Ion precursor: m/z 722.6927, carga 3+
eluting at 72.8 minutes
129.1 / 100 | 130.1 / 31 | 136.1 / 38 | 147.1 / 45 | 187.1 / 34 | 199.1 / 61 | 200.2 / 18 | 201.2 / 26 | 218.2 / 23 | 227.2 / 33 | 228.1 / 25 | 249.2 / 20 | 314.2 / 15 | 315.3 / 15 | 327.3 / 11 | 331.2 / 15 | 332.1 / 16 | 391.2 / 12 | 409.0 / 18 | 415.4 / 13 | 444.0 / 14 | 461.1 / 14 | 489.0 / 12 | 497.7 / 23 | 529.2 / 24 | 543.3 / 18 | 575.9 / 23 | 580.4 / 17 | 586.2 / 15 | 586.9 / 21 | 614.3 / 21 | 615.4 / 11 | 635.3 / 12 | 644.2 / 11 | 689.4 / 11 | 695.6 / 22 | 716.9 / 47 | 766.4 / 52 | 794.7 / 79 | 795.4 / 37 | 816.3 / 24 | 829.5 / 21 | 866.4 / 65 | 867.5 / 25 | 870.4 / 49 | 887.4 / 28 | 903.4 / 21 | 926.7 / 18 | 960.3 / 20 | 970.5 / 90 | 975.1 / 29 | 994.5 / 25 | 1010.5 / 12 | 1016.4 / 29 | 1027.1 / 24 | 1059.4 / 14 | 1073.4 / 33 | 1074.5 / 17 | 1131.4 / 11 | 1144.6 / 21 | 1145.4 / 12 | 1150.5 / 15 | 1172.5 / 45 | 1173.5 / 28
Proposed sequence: (pyro)-QRFQAMAAEGVKYLEENAK
Est. probability: 0.99
PTMs: cyclisation to pyroglutamate on the N-terminus | Chemical formula: C95H148N26O30S | Monoisotopic mass: 2165.0575 Da | Precursor mass error: -0.6 ppm | Share of listed intensity explained: 46% | Bond coverage: 12 of 18 | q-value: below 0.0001 | Precursor neutral mass: 2165.056 Da
Labelled peaks: y1-H2O = 129.1, imm. Y = 136.1, y1 = 147.1, y2 = 218.2, y3 = 332.1, y4 = 461.1, y8^2+ = 497.7, b4 = 543.3, y10^2+ = 575.9, a5 = 586.2, b11^2+ = 586.9, b5 = 614.3, b5 13C = 615.4, prec-H2O^3+ = 716.9, b7 = 816.3, y7 = 866.4, y7 13C = 867.5, b8 = 887.4, b17^2+ = 975.1, y8 = 994.5, b18^2+ = 1010.5, b9 = 1016.4, b10 = 1073.4, b10 13C = 1074.5, y10 = 1150.5, b11 = 1172.5, b11 13C = 1173.5

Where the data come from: Protease: trypsin. Instrument = Orbitrap Fusion; fragmentation = HCD. Fragment m/z values are accurate only to about 0.5.